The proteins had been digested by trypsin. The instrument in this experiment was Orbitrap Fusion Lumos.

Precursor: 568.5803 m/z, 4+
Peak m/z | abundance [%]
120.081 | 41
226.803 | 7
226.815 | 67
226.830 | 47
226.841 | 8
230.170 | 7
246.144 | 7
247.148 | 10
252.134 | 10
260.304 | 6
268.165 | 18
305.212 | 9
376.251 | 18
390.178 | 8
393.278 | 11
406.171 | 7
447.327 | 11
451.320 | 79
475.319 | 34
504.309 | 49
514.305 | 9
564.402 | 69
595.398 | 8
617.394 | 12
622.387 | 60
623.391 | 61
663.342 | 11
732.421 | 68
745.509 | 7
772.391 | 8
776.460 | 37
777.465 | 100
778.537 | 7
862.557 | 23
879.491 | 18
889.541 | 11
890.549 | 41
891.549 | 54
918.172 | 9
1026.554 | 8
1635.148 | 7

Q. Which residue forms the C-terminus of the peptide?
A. The residue is lysine (K).

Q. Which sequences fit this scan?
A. (tmtpro)-AQLDFFQNGPATLLK(tmtpro)
Match probability: 0.99

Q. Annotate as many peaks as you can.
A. 451.32 y1; 564.40 y2; 778.54 y4; 376.25 b1; 504.31 b2; 617.39 b3; 732.42 b4; 879.49 b5; 1026.55 b6; 390.18 int(FQN); 120.08 imm. F; 305.21 whole tag

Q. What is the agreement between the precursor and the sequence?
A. From the calculated m/z, 568.5803, an error of 0.0 ppm follows.